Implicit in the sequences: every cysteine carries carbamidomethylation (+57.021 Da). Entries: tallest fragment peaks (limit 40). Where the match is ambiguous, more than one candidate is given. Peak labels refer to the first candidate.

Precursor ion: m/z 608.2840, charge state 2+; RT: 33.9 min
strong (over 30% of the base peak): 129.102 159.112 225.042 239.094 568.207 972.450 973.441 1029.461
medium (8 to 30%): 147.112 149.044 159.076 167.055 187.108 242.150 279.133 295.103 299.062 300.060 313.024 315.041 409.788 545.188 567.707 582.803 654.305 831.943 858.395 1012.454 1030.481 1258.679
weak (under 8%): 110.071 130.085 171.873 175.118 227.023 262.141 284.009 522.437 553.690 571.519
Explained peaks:
147.11 → y1
262.14 → y2
654.31 → y5
858.40 → y7
972.45 → y8
1029.46 → y9
187.11 → b2
129.10 → y1-H2O
130.09 → y1-NH3
159.11 → a2
Interpretation: SVGNGFTYQDK 99%
Monoisotopic mass: 1214.5568 Da; Intensity explained: 40%; Backbone bonds with an ion: 6 of 10; Source protein: Phospholipid-transporting ATPase ID (ATP8B2, P98198); Residues: 745-755; Order taken from the database: S1-V2, G5-F6, T7-Q9

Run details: The analysed material came from Homo sapiens. Proteolysis: trypsin. Frag. method: HCD.